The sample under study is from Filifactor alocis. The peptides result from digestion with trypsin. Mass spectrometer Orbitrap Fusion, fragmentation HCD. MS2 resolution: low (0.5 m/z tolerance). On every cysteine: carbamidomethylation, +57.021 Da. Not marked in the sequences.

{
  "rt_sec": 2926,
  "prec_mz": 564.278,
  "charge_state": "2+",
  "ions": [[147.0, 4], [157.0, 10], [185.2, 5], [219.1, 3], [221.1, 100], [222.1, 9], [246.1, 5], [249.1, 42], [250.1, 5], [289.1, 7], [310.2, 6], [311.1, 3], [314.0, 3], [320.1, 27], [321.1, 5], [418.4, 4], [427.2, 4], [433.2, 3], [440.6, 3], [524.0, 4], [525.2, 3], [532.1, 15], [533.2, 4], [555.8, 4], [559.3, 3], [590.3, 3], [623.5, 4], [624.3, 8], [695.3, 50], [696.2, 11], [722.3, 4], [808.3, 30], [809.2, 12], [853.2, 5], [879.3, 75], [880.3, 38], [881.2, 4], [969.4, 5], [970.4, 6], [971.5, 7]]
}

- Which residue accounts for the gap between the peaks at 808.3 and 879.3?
  Taking the difference yields 71.0, in agreement with alanine (A), residue mass 71.0.

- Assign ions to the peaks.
  289.1 = y2 | 532.1 = y4 | 695.3 = y5 | 808.3 = y6 | 879.3 = y7 | 249.1 = b2 | 320.1 = b3 | 433.2 = b4 | 157.0 = y1-18 | 221.1 = a2 | 533.2 = y4 iso1 | 696.2 = y5 iso1 | 809.2 = y6 iso1 | 880.3 = y7 iso1

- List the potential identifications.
  TFAIYNENR
How sure: confident